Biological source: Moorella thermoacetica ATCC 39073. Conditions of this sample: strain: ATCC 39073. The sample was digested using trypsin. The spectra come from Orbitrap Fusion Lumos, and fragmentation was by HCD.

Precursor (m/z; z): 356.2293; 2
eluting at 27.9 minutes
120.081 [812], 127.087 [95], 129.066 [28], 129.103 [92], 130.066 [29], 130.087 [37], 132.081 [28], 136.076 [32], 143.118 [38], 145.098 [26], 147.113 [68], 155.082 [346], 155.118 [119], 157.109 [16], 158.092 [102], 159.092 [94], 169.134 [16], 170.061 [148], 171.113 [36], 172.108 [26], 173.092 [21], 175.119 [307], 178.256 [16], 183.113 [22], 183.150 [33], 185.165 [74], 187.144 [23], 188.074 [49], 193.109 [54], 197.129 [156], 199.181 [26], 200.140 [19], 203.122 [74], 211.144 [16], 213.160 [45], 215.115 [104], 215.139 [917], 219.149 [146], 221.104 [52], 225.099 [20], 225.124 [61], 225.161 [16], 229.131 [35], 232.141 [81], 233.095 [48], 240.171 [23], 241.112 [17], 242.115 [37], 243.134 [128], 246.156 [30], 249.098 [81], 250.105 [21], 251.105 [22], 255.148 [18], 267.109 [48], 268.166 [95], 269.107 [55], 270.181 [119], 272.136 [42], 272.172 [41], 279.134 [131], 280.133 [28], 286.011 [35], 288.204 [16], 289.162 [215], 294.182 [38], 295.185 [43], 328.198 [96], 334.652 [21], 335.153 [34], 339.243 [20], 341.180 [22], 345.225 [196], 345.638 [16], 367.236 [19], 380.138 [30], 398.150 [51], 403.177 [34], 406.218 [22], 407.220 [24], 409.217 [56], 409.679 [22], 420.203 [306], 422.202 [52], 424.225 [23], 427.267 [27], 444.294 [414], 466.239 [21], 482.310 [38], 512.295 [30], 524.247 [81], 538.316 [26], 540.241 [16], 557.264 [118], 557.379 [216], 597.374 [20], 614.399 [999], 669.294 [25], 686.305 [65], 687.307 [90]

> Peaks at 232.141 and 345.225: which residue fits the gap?
gap=113.084; residue=leucine or isoleucine (L/I); residue mass=113.084

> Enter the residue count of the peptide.
Its length is 7 residues.

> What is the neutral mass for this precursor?
With 1.00728 as the proton mass, (m/z − 1.00728) × 2 = 710.444 Da.

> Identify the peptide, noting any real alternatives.
PGIVIGR
Chance of being right: 0.90

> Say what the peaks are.
a2 127.087, b2 155.082, y1-H2O 157.109, y1-NH3 158.092, y1 175.119, y2-NH3 215.115, y2 232.141, a3 240.171, b3 268.166, internal GIV 270.181, y3-NH3 328.198, y3 345.225, b4 367.236, y4-NH3 427.267, y4 444.294, y5 557.379, y6-NH3 597.374, y6 614.399
Probably mixed in: FVMEHMGGR, 3+, precursor 355.17. Ions: y3 289.162, y4 420.203, y5 557.264, y6 686.305